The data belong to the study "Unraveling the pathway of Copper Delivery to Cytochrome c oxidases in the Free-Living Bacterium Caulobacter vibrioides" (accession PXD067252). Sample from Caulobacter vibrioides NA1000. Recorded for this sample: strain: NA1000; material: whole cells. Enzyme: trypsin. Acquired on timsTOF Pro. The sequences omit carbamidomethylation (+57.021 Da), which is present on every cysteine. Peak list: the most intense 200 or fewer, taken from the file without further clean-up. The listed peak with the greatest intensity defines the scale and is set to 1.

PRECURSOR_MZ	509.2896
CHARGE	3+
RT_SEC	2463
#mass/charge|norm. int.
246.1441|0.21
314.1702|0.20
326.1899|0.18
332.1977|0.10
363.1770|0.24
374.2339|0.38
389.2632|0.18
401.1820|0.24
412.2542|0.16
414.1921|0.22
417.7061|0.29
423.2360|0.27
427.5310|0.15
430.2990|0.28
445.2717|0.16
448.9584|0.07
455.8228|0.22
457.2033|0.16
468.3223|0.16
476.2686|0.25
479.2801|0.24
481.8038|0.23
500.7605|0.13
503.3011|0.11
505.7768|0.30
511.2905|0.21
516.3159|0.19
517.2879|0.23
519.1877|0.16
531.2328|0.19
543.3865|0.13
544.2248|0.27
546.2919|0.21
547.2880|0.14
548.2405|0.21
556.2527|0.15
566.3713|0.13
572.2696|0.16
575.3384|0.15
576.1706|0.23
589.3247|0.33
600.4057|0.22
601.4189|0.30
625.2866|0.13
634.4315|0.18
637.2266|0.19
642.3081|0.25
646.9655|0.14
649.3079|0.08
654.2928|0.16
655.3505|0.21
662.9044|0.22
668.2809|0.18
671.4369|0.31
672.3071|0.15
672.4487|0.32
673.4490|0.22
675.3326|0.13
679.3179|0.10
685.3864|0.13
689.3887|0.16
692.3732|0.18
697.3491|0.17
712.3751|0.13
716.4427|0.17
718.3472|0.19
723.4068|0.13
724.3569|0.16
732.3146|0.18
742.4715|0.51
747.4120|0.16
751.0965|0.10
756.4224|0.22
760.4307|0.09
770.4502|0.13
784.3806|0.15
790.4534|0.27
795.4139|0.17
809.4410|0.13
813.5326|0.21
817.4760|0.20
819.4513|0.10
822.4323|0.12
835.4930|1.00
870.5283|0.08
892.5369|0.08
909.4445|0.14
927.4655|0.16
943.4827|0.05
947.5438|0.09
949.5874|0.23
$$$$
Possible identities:
  INEGEVAAAALLVGAK	90%
PTMs: none | Molecular formula: C67H116N18O22 | Error: -2.7 ppm | Bond coverage: 7 of 15 | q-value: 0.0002 | Observed mass: 1524.847 Da | Order taken from the database: I1-G4, E5-V6, V13-K16
Annotation:
m/z 374.23: y4
m/z 600.41: y6 +LL
m/z 671.44: y7 +A
m/z 742.47: y8 +A
m/z 813.53: y9 +A
m/z 414.19: b4
m/z 642.31: b6 +EV
m/z 784.38: b8 +AA
m/z 625.29: b6-17
m/z 909.44: b10-17